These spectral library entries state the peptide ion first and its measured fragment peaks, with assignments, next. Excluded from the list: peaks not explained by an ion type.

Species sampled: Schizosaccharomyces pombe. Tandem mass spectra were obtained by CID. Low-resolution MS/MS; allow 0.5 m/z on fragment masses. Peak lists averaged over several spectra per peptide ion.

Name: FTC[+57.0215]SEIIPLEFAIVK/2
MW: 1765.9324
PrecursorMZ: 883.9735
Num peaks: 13
625.2 3 b5
720.3 11 b6-H2O
721.2 4 b6-H2O 13C
738.3 17 b6
833.4 26 b7-H2O
834.6 5 b7-H2O 13C
851.3 36 b7
916.6 100 y8
917.5 9 y8 13C
1029.6 51 y9
1030.7 16 y9 13C
1142.6 29 y10
1620.7 4 b14
Est. probability: 0.99

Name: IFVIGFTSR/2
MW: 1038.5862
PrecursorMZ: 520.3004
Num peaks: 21
233.2 19 a2
261.1 37 b2
360.2 30 b3
361.2 1 b3 13C
363.3 9 y3
390.3 4 y7^2
445.3 15 a4
463.9 2 y8^2
473.3 26 b4
474.3 2 b4 13C
502.3 10 a5
510.3 28 y4
530.3 5 b5
567.3 94 y5
568.3 7 y5 13C
677.4 7 b6
680.4 69 y6
681.4 6 y6 13C
779.4 100 y7
780.5 9 y7 13C
926.5 3 y8
Est. probability: 0.99

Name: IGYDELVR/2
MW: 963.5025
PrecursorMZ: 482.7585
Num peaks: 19
171.1 11 b2
175.1 9 y1
274.2 11 y2
334.1 8 b3
387.3 18 y3
388.3 6 y3 13C
397.8 23 y6^2
449.3 23 b4
473.6 58 precursor-H2O^2
516.4 42 y4
517.4 9 y4 13C
560.2 7 b5-H2O
631.4 58 y5
632.4 9 y5 13C
790.4 8 b7
794.4 100 y6
795.5 18 y6 13C
851.4 95 y7
852.5 20 y7 13C
Est. probability: 0.99

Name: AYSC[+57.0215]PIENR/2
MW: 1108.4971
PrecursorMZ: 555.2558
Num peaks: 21
207.1 7 a2
235.1 6 b2
289.2 6 y2
322.1 5 b3
394.7 7 y6^2
418.2 7 y3
429.4 16 y7-H2O^2
438.2 17 y7^2
464.1 8 b4-H2O
465.2 1 b4-H2O 13C
482.1 6 b4
546.3 100 precursor-H2O^2
628.3 63 y5
629.4 10 y5 13C
692.2 2 b6
788.4 15 y6
789.4 3 y6 13C
803.3 2 b7-H2O
821.4 3 b7
875.4 37 y7
876.4 7 y7 13C
Est. probability: 0.99

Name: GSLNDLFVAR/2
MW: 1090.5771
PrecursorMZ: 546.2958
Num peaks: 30
175.1 6 y1
240.2 6 b3-H2O
246.2 24 y2
345.3 41 y3
469.2 6 b5-H2O
470.2 7 b5-NH3
474.3 29 y4-H2O or y8^2
487.3 12 b5
488.4 3 b5 13C
492.3 74 y4
493.4 4 y4 13C
537.4 100 precursor-H2O^2
582.3 11 b6-H2O
583.3 13 b6-NH3
600.3 17 b6
601.4 2 b6 13C
605.4 29 y5
606.4 3 y5 13C
720.4 27 y6
721.4 3 y6 13C
729.3 12 b7-H2O
747.3 16 b7
748.4 2 b7 13C
828.4 11 b8-H2O
834.4 45 y7
835.5 4 y7 13C
846.4 16 b8
847.4 3 b8 13C
917.4 10 b9
947.6 5 y8
Est. probability: 0.99

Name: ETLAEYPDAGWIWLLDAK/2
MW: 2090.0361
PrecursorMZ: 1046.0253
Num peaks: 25
397.2 3 b4-H2O
446.3 4 y4
526.1 5 b5-H2O
559.4 4 y5
689.3 15 b6-H2O
707.2 10 b6
745.5 15 y6
746.4 4 y6 13C
774.5 6 y13^2
858.6 8 y7
859.6 4 y7 13C
874.6 4 y15^2
930.8 4 y16^2
990.2 5 b9
1101.5 10 y9
1102.4 4 y9 13C
1172.4 5 y10
1215.4 5 b11-H2O
1287.5 5 y11
1346.5 8 b12
1347.5 7 b12 13C
1384.6 100 y12
1385.5 50 y12 13C
1547.6 23 y13
1658.8 1 y14-H2O
Est. probability: 0.99